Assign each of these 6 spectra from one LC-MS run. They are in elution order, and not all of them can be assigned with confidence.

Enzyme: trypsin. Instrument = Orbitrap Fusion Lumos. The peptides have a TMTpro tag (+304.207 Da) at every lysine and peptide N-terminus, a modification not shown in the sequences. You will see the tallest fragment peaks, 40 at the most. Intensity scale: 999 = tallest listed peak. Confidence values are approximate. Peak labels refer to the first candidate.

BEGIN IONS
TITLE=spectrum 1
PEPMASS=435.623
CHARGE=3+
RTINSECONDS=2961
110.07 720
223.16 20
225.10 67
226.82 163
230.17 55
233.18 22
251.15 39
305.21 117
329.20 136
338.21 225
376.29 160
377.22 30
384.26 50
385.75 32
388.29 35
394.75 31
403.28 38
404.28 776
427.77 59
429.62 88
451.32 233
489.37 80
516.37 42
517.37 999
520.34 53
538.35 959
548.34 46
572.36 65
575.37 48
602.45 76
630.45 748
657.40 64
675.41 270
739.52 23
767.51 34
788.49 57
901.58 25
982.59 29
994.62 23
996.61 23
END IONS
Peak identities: no assignments
Candidates: no confident match

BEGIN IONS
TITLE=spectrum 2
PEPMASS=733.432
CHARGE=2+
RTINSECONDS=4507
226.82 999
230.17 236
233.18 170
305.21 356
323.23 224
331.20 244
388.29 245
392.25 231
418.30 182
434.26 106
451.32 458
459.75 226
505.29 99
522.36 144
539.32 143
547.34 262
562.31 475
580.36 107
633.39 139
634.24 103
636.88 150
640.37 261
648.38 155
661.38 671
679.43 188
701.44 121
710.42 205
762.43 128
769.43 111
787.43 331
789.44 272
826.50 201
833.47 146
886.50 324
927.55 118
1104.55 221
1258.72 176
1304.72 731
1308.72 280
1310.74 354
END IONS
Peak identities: y1 +K 451.32 | y2 +T(fo) 580.36 | y3 +V 679.43 | y4 +F 826.50 | y5 +T 927.55 | b1 +S 392.25 | b2 +F 539.32 | b3 +T 640.37 | b4 +F 787.43 | b5 +V 886.50 | b4-18 769.43 | tag ion 305.21
Candidates: {"SFTFVT(fo)K": "90%"}
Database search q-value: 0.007

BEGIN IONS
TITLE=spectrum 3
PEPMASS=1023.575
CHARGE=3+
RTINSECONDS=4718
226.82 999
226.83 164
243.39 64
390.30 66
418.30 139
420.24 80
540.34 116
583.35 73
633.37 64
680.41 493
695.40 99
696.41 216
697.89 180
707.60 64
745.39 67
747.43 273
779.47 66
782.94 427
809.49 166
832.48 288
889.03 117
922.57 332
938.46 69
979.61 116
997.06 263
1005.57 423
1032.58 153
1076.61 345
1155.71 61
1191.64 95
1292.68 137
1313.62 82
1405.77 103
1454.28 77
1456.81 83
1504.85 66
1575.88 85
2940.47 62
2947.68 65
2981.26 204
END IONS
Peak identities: y5 583.35 | y6 +P 680.41 | y7 +V 779.47 | y9 +PE 1005.57 | y10 +A 1076.61 | y11 +D 1191.64 | y12 +T 1292.68 | y13 +L 1405.77 | y14 +V 1504.85 | y15 +A 1575.88 | b1 +D 420.24 | b4^2+ +NIK 540.34 | b6^2+ +GE 633.37 | b7^2+ +E 697.89 | b8^2+ +V 747.43 | b9^2+ +A 782.94 | b10^2+ +V 832.48 | b11^2+ +L 889.03 | b13^2+ +TD 997.06 | b14^2+ +A 1032.58
Candidates: {"DNIKGEEVAVLTDAPEVPPPITR": "99%"}
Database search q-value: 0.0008; Protein: Copper-containing nitrite reductase (Bd2608, Q6MK08); Peptide ends: one end was not made by the enzyme

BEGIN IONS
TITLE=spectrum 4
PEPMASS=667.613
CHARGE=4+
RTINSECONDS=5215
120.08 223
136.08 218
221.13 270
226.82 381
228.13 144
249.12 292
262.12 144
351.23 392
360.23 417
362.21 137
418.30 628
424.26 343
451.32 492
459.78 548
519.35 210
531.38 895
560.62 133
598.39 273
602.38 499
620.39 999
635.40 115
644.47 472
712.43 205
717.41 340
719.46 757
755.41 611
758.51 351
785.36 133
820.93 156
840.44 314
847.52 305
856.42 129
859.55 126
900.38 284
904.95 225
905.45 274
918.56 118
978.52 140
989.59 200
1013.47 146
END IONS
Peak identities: y1 +K 451.32 | y2 +F 598.39 | y3 +N 712.43 | y13^2+ 856.42 | y14^2+ +P 904.95 | b1 +I 418.30 | b2 +L 531.38 | b3 +I 644.47 | b4 +N 758.51 | b5 +T 859.55 | int(GGI) 228.13 | imm(F) 120.08 | imm(Y) 136.08 | y14^2+ isotope 905.45
Candidates: {"ILINTPASQGGIGDLYNFK and a calcium ion in place of two protons (+37.947 Da), position not fixed by the fragments": "90%"}

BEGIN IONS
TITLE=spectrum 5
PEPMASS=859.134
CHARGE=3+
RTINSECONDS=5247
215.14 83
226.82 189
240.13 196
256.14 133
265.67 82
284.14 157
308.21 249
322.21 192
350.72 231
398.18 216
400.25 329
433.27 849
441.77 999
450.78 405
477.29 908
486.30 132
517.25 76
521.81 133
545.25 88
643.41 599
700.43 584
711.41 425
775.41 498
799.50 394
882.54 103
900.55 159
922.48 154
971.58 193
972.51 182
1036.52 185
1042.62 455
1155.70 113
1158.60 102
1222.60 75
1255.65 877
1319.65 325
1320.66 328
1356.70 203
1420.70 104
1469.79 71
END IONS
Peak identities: y7 775.41 | y8 +F 922.48 | y9 +N 1036.52 | y10 +W 1222.60 | y11 +P 1319.65 | y12 +T 1420.70 | b1 +Q 433.27 | b3 +PI 643.41 | b4 +G 700.43 | b5 +V 799.50 | b6 +T 900.55 | b7 +A 971.58 | b8 +A 1042.62 | b9 +I 1155.70 | b6-18 882.54 | int(IT) 215.14 | int(PW-28) 256.14 | int(PW) 284.14 | int(PWN) 398.18 | int(PWNF) 545.25 | y11 isotope 1320.66
Candidates: {"QPIGVTAAITPWNFPSAMITR": "60%", "QPIGVTAAITPWNFPAAM(ox)ITR": "25%"}

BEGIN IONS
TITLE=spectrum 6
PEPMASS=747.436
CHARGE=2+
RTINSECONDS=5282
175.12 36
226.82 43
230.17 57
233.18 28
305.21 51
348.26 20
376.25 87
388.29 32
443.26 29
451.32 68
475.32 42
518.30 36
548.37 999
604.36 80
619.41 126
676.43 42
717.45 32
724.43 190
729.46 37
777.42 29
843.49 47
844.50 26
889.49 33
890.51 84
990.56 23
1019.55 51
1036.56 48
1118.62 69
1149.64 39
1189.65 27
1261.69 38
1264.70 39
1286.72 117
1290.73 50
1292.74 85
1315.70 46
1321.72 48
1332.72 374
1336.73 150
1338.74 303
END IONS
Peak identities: y1 +R 175.12 | y7 777.42 | y8 +I 890.51 | y9 +E 1019.55 | y10 +V 1118.62 | b1 +A 376.25 | b2 +V 475.32 | b3 +E 604.36 | b4 +I 717.45 | b6 +GS(fo) 889.49 | b7 +F 1036.56 | b8 +L 1149.64 | a1 348.26 | tag ion 305.21
Candidates: {"AVEIGS(fo)FLLGR": "85%"}
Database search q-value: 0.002